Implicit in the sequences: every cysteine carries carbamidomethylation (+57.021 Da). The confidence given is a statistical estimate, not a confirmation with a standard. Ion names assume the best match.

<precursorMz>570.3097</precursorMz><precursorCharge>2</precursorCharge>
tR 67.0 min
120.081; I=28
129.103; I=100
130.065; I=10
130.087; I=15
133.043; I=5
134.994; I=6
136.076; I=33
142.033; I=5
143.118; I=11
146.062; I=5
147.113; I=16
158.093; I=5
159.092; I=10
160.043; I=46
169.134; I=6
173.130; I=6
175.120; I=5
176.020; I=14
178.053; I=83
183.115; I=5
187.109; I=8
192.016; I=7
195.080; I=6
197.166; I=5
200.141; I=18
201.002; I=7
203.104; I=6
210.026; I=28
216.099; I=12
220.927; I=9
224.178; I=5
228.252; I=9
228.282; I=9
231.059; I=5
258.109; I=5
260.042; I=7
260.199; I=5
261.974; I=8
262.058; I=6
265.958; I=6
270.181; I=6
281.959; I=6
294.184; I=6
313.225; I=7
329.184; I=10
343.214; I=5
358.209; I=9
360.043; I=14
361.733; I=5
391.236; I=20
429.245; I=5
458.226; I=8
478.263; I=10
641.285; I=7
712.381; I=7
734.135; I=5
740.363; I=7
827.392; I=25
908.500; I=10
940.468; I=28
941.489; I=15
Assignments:
147.113  y1
294.184  y2
391.236  y3
478.263  y4
740.363  y6
827.392  y7
940.468  y8
200.141  b2
313.225  b3
129.103  y1-H2O
130.087  y1-NH3
183.115  b2-NH3
120.081  imm F
Likeliest peptide: AKLSFDSPFK (prob. 99%)
Formula: C54H82N12O15 | Theoretical neutral mass: 1138.6023 Da | Error: +2.3 ppm | Bond coverage: 7 of 9 | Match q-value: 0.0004 | Precursor neutral mass: 1138.605 Da | Stretches of unproven order: A1-K2, F5-D6

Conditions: organism=Temnothorax nylanderi. Enzyme: trypsin. Instrument and fragmentation method: Q Exactive HF, HCD.